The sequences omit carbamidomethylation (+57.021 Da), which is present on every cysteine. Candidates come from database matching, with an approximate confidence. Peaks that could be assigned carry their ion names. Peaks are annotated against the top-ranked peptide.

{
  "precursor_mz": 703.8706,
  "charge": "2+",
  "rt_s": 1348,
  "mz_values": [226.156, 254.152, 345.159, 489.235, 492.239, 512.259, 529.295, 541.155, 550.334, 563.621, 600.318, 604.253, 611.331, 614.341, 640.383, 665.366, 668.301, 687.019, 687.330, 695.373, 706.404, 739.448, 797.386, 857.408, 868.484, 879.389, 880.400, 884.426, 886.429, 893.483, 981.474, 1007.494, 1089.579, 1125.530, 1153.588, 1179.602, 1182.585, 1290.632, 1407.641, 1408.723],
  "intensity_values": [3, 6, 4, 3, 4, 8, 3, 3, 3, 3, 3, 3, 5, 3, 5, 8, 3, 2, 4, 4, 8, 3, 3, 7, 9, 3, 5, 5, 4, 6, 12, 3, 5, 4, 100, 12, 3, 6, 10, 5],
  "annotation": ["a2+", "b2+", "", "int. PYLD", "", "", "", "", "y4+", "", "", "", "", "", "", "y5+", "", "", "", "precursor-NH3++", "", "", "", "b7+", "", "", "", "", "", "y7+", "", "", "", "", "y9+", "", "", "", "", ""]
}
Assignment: [Delta:H(2)C(2)]-VQPYLDDFQKK
Confidence: unlikely
Precursor neutral mass: 1405.727 Da

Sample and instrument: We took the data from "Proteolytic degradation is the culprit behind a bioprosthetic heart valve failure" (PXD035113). Source organism: Homo sapiens. The study asks which factors drive structural valve deterioration of bioprosthetic heart valves fixed with ethylene glycol diglycidyl ether (EGDE) instead of glutaraldehyde. Proteomes of EGDE-treated bioprosthetic valves explanted because of structural valve deterioration were compared with native aortic valves excised for calcific aortic valve disease. Proteolytic enzyme: trypsin. Spectrometer: maXis.